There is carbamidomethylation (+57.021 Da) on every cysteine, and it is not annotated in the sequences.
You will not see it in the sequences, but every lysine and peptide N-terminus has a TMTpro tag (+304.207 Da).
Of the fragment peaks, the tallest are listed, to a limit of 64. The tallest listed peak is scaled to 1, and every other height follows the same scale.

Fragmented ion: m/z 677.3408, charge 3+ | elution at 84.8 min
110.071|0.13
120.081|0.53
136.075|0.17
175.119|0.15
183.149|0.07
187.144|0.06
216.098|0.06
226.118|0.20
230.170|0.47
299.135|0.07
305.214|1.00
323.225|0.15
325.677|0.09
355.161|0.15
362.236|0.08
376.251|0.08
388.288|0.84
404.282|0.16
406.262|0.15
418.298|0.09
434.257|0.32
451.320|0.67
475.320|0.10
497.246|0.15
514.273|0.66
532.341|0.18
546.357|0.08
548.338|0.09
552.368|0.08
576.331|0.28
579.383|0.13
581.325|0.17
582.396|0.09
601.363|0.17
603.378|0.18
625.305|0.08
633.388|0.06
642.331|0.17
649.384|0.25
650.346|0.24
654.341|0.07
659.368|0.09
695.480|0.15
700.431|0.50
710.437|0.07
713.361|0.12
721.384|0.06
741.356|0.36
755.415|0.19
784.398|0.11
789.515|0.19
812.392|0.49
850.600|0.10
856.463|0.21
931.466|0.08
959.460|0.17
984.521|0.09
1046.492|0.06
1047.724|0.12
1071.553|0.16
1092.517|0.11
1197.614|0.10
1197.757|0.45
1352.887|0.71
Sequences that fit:
* EFCAFSQTLQPQNR: 0.99
PTMs: only the fixed ones | Calculated mass: 2029.0012 Da | Matched intensity: 40% | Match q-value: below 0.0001 | Measured neutral mass: 2029.001 Da
Labelled peaks:
- imm(F), 120.081
- y1, 175.119
- intact tag, 305.214
- a1, 406.262
- b1, 434.257
- y4-17, 497.246
- y4, 514.273
- b2, 581.325
- y5-17, 625.305
- y5, 642.331
- a3, 713.361
- b3, 741.356
- y6, 755.415
- a4, 784.398
- b4, 812.392
- y7, 856.463
- a5, 931.466
- b5, 959.460
- y8, 984.521
- b6, 1046.492
- y9, 1071.553

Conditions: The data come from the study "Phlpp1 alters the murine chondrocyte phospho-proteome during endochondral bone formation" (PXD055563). Sample organism: Mus musculus. The sample: material: chondrocytes; extract: total protein (unenriched); fraction: 06. The protease here was trypsin. Spectra from Orbitrap Fusion Lumos.